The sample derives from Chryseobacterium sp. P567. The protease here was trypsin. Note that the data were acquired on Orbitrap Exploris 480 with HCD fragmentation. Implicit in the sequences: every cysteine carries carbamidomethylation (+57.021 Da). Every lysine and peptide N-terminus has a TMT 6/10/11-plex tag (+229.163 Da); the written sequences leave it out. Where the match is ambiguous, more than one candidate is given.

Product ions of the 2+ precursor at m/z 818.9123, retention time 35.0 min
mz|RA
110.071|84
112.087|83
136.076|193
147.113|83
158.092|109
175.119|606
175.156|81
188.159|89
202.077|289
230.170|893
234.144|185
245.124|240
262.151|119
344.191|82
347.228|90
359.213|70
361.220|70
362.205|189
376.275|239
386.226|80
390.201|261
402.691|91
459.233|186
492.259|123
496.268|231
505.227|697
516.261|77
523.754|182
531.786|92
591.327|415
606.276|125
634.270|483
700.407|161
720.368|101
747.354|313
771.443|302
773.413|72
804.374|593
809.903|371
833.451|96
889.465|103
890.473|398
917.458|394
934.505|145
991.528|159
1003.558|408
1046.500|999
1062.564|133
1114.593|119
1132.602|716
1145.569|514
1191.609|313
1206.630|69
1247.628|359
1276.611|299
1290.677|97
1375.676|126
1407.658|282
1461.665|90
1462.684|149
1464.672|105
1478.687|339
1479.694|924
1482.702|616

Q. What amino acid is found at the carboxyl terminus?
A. Arginine, written R.

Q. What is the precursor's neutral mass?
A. Evaluating 2 × (m/z − 1.00728) gives 1635.810 Da.

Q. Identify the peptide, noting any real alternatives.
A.
1. CDELGLEVMVSR	0.99

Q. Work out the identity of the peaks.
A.
y1: 175.119
y2: 262.151
y3: 361.220
y4: 492.259
y5: 591.327
y6: 720.368
y7: 833.451
y8: 890.473
y9: 1003.558
y10: 1132.602
y11: 1247.628
b1: 390.201
b2: 505.227
b3: 634.270
b4: 747.354
b5: 804.374
b6: 917.458
b7: 1046.500
b8: 1145.569
b9: 1276.611
b10: 1375.676
y1-NH3: 158.092
y2-NH3: 245.124
y3-NH3: 344.191
y10-H2O: 1114.593
a1: 362.205
a3: 606.276
a6: 889.465
p-H2O 2+: 809.903
immonium R-NH3: 112.087
whole tag: 230.170

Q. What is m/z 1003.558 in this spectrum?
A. That peak, m/z 1003.558, is y9: the last 9 residues (LGLEVMVSR), charge 1+.

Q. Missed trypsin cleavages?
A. The peptide contains none.

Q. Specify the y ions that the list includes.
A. y1, y2, y3, y4, y5, y6, y7, y8, y9, y10 and y11.